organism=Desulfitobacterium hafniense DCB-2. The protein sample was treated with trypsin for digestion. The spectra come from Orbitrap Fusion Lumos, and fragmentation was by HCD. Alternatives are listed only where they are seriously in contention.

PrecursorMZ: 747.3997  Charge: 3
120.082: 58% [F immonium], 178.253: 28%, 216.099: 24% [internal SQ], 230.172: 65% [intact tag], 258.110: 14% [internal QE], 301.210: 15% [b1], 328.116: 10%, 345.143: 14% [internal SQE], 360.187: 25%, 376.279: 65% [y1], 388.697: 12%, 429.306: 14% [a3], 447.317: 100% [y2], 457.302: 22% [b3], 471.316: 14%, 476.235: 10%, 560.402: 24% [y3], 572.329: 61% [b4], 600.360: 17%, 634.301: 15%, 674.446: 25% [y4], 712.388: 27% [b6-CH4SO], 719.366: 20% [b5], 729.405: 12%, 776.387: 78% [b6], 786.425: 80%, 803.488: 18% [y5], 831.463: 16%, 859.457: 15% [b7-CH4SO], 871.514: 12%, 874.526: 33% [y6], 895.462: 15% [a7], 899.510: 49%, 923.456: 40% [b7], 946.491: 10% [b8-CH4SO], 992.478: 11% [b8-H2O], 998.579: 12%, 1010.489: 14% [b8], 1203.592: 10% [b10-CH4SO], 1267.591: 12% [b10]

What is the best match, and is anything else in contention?
- (+229.16)-AGVDM(+15.99)GFSQEVAENLAK(+229.16), 99%

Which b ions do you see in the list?
b1, b3, b4, b5, b6, b7, b8 and b10.

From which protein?
Pyrroline-5-carboxylate reductase (proC, B8FUB4), residues 184 to 200.

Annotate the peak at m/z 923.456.
It is b7 at m/z 923.456: the first 7 residues (AGVDMGF), charge 1+.